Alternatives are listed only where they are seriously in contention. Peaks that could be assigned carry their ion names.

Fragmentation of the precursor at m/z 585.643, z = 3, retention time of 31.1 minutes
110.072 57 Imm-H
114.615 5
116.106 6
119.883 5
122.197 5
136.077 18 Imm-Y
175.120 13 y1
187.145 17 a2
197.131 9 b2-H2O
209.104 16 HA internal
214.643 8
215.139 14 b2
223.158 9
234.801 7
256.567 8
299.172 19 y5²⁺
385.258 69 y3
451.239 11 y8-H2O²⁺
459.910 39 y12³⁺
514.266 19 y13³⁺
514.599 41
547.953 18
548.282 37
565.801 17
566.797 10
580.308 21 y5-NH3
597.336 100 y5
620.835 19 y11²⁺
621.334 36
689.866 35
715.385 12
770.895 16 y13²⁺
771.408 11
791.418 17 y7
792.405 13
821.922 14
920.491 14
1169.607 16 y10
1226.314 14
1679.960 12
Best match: ITYHAHLQGHPDLPR
Certainty: 0.99
Competing matches: none close
Modifications: none | Matched intensity: 59% | Bonds covered: 8 of 14 | Source protein: Alpha-sarcoglycan (SGCA, Q16586) | Observed mass: 1753.907 Da | Order not fixed by the main ion series: I1-T2, H6-Q8, G9-H10, P11-D12, L13-P14

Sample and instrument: Biological source: Homo sapiens. The method of fragmentation was HCD.